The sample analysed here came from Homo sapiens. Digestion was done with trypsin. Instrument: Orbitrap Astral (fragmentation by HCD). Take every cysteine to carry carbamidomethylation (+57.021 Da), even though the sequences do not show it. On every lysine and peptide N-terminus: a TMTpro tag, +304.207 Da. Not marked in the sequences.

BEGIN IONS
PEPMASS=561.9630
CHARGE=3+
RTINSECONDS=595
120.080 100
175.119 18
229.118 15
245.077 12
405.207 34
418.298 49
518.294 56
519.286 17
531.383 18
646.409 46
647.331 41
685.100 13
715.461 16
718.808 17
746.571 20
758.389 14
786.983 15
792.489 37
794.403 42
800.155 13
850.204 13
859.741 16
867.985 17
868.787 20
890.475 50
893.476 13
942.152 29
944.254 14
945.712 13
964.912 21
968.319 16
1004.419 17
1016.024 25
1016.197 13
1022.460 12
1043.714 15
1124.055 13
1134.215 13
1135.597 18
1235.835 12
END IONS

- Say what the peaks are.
  120.080 is immonium F | 518.294 is y(4) | 890.475 is b(5) | 418.298 is b(1) | 646.409 is b(3) | 794.403 is y(6) | 647.331 is y(5) | 405.207 is y(3) | 175.119 is y(1) | 531.383 is b(2) | 229.118 is internal-ID | 245.077 is internal-DE

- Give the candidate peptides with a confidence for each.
  IIDEDFELTER (confidence 99%)

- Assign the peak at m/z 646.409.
  mz=646.409; ion=b(3); description=the first 3 residues (IID), charge 1+